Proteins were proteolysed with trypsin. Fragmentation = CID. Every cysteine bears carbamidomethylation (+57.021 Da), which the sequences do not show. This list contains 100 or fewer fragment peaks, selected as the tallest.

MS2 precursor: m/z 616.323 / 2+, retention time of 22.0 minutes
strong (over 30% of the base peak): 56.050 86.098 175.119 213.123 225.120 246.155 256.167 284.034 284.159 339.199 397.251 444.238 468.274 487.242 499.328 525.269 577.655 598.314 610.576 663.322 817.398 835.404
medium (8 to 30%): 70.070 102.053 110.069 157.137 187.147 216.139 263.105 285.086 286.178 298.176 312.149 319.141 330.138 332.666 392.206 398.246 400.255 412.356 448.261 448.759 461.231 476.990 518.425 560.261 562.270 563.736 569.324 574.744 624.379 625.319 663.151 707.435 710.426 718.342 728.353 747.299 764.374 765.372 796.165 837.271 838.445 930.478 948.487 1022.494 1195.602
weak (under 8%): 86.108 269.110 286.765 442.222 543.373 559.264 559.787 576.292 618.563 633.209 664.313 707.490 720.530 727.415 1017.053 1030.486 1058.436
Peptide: (+27.99)-IAALATTGQMAR
Chance of being right: 90%
Lower-ranked matches: n/a
Modifications: formylation on the N-terminus; Theoretical neutral mass: 1230.6391 Da; Share of listed intensity explained: 39%; Observed mass: 1230.631 Da; Residues the ladder does not order: I1-A2, G8-M10
Fragment annotation: {"L/I immonium": 86.098, "y1": 175.119, "b2": 213.123, "y2": 246.155, "a3": 256.167, "b3": 284.159, "b4": 397.251, "b5": 468.274, "y4-H2O": 487.242, "y5": 562.270, "b6": 569.324, "y6": 663.322, "y7": 764.374, "y8-H2O": 817.398, "y8": 835.404, "b9-NH3": 838.445, "y9-H2O": 930.478, "y9": 948.487}